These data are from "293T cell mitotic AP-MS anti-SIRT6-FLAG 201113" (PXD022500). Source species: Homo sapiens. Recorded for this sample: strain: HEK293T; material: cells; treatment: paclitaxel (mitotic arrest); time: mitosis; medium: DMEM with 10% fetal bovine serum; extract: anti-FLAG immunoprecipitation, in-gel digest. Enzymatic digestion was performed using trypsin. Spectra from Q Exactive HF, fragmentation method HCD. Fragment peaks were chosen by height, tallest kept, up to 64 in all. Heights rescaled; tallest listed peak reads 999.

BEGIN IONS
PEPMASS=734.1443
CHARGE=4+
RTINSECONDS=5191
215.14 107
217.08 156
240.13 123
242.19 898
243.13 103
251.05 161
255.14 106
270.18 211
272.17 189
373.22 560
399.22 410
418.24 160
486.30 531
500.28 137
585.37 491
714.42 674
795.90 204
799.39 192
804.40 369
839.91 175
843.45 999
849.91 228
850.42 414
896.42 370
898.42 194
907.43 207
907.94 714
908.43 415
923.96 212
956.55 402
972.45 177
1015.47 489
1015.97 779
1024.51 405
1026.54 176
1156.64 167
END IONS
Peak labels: 272.17 -> y2; 373.22 -> y3; 486.30 -> y4; 585.37 -> y5; 714.42 -> y6; 843.45 -> y7; 956.55 -> y8; 1156.64 -> y10; 270.18 -> b2; 399.22 -> b3; 500.28 -> b4; 804.40 -> b14 2+; 839.91 -> b15 2+; 255.14 -> y2-NH3; 795.90 -> b14-NH3 2+; 923.96 -> b17-H2O 2+; 242.19 -> a2; 215.14 -> int(IT); 217.08 -> int(SE); 243.13 -> int(LE)
Best match: (+57.02)-VLETPQEIHTVSSEAVSLLEEVITPR, 70%